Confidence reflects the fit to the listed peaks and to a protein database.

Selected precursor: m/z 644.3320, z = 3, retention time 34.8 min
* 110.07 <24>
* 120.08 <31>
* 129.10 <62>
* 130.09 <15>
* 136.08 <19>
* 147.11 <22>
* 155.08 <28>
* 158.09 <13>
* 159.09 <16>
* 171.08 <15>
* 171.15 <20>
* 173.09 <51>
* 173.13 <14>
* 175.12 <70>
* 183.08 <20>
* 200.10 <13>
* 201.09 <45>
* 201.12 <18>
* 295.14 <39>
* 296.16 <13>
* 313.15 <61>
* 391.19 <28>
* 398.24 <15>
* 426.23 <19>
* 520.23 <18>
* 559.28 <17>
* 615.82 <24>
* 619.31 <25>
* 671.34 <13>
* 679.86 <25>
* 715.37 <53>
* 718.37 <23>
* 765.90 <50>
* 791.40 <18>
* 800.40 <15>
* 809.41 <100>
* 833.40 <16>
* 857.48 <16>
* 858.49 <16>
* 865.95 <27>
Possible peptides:
1) EALSTAQLQRDVVESER (0.99)
Modifications: none
Monoisotopic mass: 1929.9756 Da
Error: -0.7 ppm
Cleavages seen: 13 of 16
Order not fixed by the main ion series: E1-A2, Q9-R10, S15-E16
Peak annotations: 175.12 y1 +R; 391.19 y3 +SE; 520.23 y4 +E; 619.31 y5 +V; 718.37 y6 +V; 833.40 y7 +D; 559.28 y9^2 +QR; 615.82 y10^2 +L; 679.86 y11^2 +Q; 715.37 y12^2 +A; 765.90 y13^2 +T; 809.41 y14^2 +S; 865.95 y15^2 +L; 201.09 b2 +EA; 158.09 y1-NH3; 671.34 y11-NH3^2; 800.40 y14-H2O^2; 183.08 b2-H2O; 296.16 b3-H2O; 173.09 a2; 173.13 internal-LS-CO; 200.10 internal-AQ; 201.12 internal-LS

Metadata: Experimental condition: run type: standard. Fragmented using HCD. Origin: chemical peptide synthesis.